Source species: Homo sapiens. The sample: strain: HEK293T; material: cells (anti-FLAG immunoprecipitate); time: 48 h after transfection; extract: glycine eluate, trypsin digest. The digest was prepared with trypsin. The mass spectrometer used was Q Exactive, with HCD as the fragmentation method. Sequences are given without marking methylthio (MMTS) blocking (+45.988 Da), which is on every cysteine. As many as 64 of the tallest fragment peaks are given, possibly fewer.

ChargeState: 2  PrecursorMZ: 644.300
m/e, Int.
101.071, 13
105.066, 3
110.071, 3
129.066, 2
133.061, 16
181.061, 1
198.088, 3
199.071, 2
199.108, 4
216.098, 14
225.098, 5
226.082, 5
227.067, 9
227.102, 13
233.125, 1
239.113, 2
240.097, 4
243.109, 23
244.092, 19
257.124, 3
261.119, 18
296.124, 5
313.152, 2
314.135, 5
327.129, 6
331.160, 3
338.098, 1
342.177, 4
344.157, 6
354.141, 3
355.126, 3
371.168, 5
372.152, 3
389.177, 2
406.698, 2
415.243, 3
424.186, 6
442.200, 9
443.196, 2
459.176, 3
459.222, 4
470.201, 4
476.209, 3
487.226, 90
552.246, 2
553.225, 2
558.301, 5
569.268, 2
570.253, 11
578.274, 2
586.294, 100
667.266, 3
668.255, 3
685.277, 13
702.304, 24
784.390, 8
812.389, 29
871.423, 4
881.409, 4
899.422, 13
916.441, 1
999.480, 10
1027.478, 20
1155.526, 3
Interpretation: RNTDVPESQQN
Certainty: very high, 99%
Lower-ranked matches: none close
Modified residues: none
Calculated monoisotopic mass: 1286.5851 Da
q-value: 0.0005
Protein match: PHD finger protein 3 (PHF3, Q92576)
Location: 530-540
Taxon: Homo sapiens
Observed mass: 1286.585 Da
Termini: one end was not made by the enzyme
Order taken from the database: R1-D4
Assigned peaks: 101.07 immonium Q, 133.06 y1, 198.09 internal NT-H2O, 199.11 internal PE-CO, 216.10 internal NT, 227.10 internal PE, 243.11 y2-H2O, 244.09 y2-NH3, 257.12 internal QQ, 261.12 y2, 296.12 internal PES-H2O, 314.14 internal PES, 342.18 b6(2+), 344.16 internal SQQ, 371.17 y3-H2O, 372.15 y3-NH3, 389.18 y3, 406.70 b7(2+), 470.20 b4-NH3, 476.21 y4, 487.23 b4, 558.30 a5, 569.27 b5-NH3, 570.25 internal PESQQ, 578.27 b10(2+), 586.29 b5, 685.28 y6-NH3, 702.30 y6, 784.39 a7, 812.39 b7, 871.42 a8, 881.41 b8-H2O, 899.42 b8, 999.48 a9, 1027.48 b9